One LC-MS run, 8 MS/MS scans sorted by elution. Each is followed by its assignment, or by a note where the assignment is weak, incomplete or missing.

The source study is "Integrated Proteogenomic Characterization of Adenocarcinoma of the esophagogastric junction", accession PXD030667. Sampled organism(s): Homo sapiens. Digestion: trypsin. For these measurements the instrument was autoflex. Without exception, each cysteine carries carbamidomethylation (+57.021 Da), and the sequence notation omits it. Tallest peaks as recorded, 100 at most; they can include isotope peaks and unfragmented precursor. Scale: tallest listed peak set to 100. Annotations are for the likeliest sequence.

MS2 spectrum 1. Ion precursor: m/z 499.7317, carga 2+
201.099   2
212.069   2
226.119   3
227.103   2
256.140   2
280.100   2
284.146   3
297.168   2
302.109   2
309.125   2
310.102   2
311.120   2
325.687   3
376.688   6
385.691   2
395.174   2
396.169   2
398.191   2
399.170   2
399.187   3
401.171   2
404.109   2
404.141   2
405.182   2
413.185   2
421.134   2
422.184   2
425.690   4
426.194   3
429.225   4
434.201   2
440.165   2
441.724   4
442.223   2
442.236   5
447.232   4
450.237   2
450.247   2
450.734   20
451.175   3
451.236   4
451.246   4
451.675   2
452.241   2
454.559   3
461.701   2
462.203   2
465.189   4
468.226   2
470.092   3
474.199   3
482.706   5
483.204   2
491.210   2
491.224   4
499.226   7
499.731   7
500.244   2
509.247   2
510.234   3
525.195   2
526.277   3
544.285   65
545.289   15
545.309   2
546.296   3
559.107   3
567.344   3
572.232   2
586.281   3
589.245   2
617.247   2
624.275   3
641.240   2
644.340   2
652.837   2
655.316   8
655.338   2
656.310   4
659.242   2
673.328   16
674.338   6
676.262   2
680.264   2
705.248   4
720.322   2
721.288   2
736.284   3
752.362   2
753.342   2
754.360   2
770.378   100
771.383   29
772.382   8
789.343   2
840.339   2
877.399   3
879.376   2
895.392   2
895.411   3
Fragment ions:
447.23 → y3
544.29 → y4
673.33 → y5
770.38 → y6
385.69 → y6 2+
429.23 → y3-H2O
526.28 → y4-H2O
655.32 → y5-H2O
656.31 → y5-NH3
752.36 → y6-H2O
753.34 → y6-NH3
376.69 → y6-H2O 2+
434.20 → y7-NH3 2+
212.07 → b2-NH3
721.29 → b6-NH3
201.10 → a2
491.22 → precursor-NH3 2+
499.73 → precursor 2+
227.10 → int(PE)
510.23 → int(PEPW)
624.28 → int(PEPWN)
545.29 → y4 iso1
546.30 → y4 iso2
674.34 → y5 iso1
771.38 → y6 iso1
772.38 → y6 iso2
Candidate: NNPEPWNK
Estimated confidence: more likely than not, 70%
Next best: none of these - less likely, 30%

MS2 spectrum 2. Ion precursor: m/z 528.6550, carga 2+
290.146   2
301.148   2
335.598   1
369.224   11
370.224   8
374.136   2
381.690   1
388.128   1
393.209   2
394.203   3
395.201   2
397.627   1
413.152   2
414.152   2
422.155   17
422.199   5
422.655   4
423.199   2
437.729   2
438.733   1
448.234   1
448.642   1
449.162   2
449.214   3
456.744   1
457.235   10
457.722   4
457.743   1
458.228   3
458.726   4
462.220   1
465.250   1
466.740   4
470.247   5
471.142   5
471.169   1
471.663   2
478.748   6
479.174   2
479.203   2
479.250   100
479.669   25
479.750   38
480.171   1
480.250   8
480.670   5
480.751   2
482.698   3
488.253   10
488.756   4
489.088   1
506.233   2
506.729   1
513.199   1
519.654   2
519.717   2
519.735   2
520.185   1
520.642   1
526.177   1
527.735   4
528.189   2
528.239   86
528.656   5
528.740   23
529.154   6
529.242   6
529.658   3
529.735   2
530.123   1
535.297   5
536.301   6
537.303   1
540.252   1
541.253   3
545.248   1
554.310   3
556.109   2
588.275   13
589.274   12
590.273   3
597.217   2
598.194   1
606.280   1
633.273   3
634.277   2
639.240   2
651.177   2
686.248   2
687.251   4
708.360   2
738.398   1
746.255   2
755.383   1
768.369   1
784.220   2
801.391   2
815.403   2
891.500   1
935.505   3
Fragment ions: none
Candidate: no confident match

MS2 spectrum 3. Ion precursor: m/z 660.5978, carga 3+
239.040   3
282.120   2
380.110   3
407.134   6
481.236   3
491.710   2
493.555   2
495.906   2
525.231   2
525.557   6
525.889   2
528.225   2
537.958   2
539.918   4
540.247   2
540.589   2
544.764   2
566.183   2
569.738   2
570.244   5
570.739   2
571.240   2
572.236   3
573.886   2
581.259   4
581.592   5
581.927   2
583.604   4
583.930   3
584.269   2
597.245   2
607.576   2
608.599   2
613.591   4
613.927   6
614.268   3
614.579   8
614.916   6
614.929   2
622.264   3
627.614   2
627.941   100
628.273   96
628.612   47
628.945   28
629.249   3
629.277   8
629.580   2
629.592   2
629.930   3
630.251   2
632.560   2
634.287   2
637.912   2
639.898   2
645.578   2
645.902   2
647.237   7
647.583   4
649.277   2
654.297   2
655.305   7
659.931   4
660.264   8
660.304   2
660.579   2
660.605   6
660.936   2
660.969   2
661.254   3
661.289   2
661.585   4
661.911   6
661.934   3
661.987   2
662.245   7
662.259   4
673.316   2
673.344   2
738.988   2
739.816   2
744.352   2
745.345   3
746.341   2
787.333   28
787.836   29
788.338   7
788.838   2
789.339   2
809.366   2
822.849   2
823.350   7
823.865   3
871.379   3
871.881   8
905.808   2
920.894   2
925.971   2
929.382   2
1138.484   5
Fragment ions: none
Candidate: unknown

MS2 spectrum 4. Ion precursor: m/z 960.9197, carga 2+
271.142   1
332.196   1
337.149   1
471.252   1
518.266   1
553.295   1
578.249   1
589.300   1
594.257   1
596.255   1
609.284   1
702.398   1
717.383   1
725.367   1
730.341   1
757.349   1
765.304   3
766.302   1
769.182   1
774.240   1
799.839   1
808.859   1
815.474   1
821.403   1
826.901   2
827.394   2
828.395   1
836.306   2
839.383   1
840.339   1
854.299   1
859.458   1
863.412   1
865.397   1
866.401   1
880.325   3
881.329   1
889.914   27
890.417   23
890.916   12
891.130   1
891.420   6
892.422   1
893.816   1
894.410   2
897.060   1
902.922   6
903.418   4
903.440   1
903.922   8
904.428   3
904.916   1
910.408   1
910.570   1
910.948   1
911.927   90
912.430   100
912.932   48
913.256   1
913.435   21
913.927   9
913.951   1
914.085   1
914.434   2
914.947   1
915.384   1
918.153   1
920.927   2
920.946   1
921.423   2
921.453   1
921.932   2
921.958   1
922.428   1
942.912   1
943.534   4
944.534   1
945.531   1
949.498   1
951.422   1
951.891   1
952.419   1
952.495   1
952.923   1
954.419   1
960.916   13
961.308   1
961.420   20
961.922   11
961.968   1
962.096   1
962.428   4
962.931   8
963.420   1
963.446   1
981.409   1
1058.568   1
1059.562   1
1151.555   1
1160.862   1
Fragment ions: none
Candidate: unassigned

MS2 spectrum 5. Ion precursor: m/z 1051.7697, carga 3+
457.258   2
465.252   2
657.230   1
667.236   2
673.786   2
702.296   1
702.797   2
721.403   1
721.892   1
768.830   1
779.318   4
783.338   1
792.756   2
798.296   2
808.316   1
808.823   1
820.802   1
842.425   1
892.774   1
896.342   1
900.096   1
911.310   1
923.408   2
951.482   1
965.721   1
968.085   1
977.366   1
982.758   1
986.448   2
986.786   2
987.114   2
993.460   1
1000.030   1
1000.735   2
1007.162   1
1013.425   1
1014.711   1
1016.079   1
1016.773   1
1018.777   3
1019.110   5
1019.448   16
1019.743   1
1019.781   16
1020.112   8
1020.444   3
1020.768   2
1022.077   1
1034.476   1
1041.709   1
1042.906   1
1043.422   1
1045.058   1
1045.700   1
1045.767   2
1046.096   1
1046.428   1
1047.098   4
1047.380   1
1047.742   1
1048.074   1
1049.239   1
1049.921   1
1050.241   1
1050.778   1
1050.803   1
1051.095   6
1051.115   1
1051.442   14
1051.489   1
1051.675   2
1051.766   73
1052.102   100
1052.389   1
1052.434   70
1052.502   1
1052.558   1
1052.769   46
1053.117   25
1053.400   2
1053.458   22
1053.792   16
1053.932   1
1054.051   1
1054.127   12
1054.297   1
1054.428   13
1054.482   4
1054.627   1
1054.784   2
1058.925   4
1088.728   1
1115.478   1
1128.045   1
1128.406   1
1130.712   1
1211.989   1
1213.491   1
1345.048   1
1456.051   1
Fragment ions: none
Candidate: unassigned

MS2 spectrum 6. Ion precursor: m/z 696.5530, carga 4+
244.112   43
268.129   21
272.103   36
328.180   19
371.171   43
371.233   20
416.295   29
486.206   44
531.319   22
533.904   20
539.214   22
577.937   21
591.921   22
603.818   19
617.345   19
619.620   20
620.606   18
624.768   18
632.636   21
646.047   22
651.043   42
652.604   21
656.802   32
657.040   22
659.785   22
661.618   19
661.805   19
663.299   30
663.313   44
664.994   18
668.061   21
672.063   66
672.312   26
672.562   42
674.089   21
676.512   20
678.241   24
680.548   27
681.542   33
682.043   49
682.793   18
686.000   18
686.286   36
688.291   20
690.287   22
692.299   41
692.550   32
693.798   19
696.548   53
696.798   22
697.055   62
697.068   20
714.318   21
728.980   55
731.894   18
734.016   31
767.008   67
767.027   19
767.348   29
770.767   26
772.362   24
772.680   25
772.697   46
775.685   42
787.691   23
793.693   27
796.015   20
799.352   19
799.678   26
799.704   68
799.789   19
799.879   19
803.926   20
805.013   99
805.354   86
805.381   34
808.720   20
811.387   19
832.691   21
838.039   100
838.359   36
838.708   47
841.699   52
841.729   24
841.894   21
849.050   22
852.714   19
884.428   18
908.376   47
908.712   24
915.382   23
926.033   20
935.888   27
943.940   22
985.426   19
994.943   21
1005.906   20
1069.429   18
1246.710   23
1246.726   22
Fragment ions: none
Candidate: not identified

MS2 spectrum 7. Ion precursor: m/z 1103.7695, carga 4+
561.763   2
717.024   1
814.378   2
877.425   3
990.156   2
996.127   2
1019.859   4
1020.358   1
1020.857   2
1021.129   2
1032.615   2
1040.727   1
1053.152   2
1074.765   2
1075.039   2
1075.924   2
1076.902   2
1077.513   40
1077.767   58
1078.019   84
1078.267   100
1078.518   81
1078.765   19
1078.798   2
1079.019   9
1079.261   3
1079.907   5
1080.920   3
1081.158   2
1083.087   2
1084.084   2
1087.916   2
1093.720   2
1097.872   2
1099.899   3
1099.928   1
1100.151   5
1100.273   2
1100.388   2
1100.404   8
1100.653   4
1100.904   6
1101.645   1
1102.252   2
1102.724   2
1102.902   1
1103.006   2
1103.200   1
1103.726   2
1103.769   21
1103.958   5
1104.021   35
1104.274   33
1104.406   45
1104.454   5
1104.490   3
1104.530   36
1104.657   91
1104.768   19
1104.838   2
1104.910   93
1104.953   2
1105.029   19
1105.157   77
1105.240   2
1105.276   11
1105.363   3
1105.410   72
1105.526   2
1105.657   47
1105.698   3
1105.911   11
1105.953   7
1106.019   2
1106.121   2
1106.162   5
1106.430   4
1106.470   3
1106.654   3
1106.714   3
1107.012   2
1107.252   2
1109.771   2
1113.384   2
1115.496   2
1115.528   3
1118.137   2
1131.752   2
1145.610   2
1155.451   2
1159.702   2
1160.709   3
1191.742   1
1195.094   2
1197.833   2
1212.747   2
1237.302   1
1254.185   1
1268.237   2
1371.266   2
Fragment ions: none
Candidate: none found

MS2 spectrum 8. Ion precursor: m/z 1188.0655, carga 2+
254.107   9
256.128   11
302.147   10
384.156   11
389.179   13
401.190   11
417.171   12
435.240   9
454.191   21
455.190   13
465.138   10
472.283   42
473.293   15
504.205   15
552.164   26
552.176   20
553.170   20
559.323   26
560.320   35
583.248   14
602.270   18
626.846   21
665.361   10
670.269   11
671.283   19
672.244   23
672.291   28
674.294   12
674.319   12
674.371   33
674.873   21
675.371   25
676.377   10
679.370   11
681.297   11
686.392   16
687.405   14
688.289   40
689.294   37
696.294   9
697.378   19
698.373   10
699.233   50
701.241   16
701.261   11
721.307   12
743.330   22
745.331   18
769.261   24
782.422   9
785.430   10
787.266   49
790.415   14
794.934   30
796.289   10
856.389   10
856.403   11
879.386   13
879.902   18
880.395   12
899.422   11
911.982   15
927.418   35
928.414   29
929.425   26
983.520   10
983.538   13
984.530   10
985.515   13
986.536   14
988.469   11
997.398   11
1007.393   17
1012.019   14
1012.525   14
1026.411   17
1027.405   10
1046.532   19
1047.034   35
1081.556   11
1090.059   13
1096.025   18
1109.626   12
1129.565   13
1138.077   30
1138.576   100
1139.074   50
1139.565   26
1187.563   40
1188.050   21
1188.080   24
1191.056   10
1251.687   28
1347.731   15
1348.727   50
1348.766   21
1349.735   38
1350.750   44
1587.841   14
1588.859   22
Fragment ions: none
Candidate: none found